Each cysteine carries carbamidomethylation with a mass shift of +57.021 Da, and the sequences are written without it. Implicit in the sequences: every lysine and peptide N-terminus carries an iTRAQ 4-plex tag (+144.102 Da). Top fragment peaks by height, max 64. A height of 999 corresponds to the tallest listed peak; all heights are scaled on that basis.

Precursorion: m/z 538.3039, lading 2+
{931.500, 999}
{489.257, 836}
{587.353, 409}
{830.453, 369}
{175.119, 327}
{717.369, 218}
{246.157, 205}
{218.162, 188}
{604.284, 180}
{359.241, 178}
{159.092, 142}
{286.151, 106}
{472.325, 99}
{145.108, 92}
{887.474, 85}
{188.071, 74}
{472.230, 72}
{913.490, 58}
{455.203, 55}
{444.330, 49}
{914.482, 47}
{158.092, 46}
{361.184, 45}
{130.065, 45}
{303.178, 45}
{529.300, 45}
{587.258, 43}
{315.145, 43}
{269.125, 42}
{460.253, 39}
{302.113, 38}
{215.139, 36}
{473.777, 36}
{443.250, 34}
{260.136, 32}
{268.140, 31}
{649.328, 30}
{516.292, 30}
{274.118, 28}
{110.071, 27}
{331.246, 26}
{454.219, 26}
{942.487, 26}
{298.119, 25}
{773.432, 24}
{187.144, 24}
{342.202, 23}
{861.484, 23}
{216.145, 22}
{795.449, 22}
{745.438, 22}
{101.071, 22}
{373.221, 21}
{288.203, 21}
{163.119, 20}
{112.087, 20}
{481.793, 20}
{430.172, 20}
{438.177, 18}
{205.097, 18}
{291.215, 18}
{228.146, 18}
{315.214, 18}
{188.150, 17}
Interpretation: TLIDWQR [0.99]
Modified residues: only the fixed ones
Calculated mass: 1074.5944 Da
Cleavages seen: 6 of 6
Protein: F-actin-capping protein subunit alpha-3 (Capza3, P70190)
Protein's organism: Mus musculus
Residues the ladder does not order: none
What each peak is:
101.071 → immonium Q
112.087 → immonium R-NH3
145.108 → intact tag
158.092 → y1-NH3
159.092 → immonium W
175.119 → y1
218.162 → a1
246.157 → b1
274.118 → internal DW-CO
286.151 → y2-NH3
302.113 → internal DW
303.178 → y2
315.145 → internal WQ
331.246 → a2
342.202 → internal LID
359.241 → b2
430.172 → internal DWQ
444.330 → a3
472.230 → y3-NH3
472.325 → b3
489.257 → y3
529.300 → parent-H2O(2+)
587.258 → y4-NH3
587.353 → b4
604.284 → y4
717.369 → y5
745.438 → a5
773.432 → b5
830.453 → y6

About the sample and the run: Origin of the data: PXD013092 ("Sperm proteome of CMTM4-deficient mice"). The sample was taken from Mus musculus. Conditions of this sample: material: sperm; itraq mix: Cmtm4 knockout and wild type. Peptides were generated by digestion with trypsin. Data were collected on Q Exactive.